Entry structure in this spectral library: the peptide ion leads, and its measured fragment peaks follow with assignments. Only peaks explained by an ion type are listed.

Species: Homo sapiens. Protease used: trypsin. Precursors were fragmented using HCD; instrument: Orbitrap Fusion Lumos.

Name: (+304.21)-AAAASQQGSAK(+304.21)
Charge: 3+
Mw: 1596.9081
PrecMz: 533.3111
mass_to_charge: [141.066,159.077,186.087,198.087,216.098,257.125,305.215,324.704,344.157,376.252,388.734,447.289,451.321,452.762,490.332,518.327,522.358,561.369,589.364,609.390,648.401,658.385,666.411,676.396,776.459,777.444,786.443,794.470,804.454]
RelativeIntensity: [325,316,393,536,1642,384,509,471,292,1401,1191,3349,6786,290,426,9477,4282,595,9999,3149,1449,2113,7568,3720,857,1420,1061,1316,2113]
label: ["int(AS-H2O)","int(AS)","int(QG)","int(SQ-H2O)","int(SQ)","int(QQ)","tag ion","y4-H2O^2+","int(SQQ)","b1","y5-H2O^2+","b2","y1","y6-H2O^2+","a3","b3","y2","a4","b4","y3","y4-H2O","b5-H2O","y4","b5","y5-H2O","y5-NH3","b6-H2O","y5","b6"]
Reliability: 0.99

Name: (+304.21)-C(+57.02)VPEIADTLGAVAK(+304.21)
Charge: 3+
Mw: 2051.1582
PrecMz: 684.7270
mass_to_charge: [171.112,199.071,199.107,217.081,227.102,270.108,272.160,288.118,300.155,305.214,340.186,387.187,411.224,451.320,465.246,473.304,522.357,526.250,536.319,564.313,621.426,692.463,749.484,790.409,862.568,875.497,903.493,974.531,1089.557,1172.595,1190.605]
RelativeIntensity: [338,324,290,698,1172,1429,367,555,522,332,412,282,274,5299,1264,295,9999,1051,613,7459,3853,1096,4419,8641,395,386,3537,1810,1332,1404,846]
label: ["int(LG)","int(DT-H2O)","int(PE-CO)","int(DT)","int(PE)","int(ADT-H2O)","int(TLG)","int(ADT)","int(IAD)","tag ion","int(PEI)","int(DTLG)","int(PEIA)","y1","b1","y7-H2O^2+","y2","int(PEIAD)","a2","b2","y3","y4","y5","b4","y6","a5","b5","b6","b7","b8-H2O","b8"]
Reliability: 0.99

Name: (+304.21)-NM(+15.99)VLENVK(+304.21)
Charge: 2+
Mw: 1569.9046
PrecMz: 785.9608
mass_to_charge: [305.214,391.263,419.258,451.320,502.294,550.389,566.292,601.363,637.369,664.431,665.362,714.448,753.961,777.446,778.446,793.474,843.490,906.558,907.488,957.533,1005.625,1021.531,1056.600,1088.663,1120.600]
RelativeIntensity: [510,415,690,1835,388,546,435,549,252,860,447,624,9999,318,794,939,481,1021,483,593,436,589,672,355,499]
label: ["tag ion","a1","b1","y1","b2-CH4SO","y2","b2","b3-CH4SO","a3","y3","b3","b4-CH4SO","p-CH4SO^2+","p-NH3^2+","b4","y4","b5-CH4SO","y5","b5","b6-CH4SO","y6","b6","b7-CH4SO","y7-CH4SO","b7"]
Reliability: 0.99